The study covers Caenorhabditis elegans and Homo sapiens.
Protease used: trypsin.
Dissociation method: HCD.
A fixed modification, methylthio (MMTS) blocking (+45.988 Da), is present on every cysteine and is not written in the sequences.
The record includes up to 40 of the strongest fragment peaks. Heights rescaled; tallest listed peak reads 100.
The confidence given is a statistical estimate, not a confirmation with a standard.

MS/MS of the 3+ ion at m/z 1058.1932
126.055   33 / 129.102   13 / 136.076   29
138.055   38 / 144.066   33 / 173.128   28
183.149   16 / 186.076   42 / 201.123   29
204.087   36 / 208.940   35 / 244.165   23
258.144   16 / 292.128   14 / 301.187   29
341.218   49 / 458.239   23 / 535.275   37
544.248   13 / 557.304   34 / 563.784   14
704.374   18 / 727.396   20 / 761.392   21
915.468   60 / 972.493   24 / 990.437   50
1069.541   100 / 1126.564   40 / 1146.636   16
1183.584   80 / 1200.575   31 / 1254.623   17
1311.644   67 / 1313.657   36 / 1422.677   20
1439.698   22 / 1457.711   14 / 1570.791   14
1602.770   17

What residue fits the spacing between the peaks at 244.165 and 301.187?
Delta = 57.022; match: glycine (G) (residue mass 57.021).

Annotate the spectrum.
244.165 (y2) | 301.187 (y3) | 557.304 (y6) | 704.374 (y7) | 761.392 (y8) | 915.468 (y10) | 458.239 (y10^2+) | 972.493 (y11) | 1069.541 (y12) | 535.275 (y12^2+) | 1126.564 (y13) | 563.784 (y13^2+) | 1183.584 (y14) | 1254.623 (y15) | 1311.644 (y16) | 1439.698 (y17) | 1602.770 (y18) | 258.144 (b2) | 727.396 (b6) | 990.437 (b8) | 544.248 (b9^2+) | 1200.575 (b10) | 1313.657 (b11) | 1457.711 (b13) | 1570.791 (b14) | 129.102 (y1-18) | 1422.677 (y17-17) | 173.128 (int IS-28) | 201.123 (int IS) | 292.128 (int YQ) | 136.076 (imm Y)

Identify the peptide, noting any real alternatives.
{"KELEQVCNPIISGLYQGAGGPGPGGFGAQGPK": "99%"}

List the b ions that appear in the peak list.
b2, b6, b8, b9, b10, b11, b13 and b14.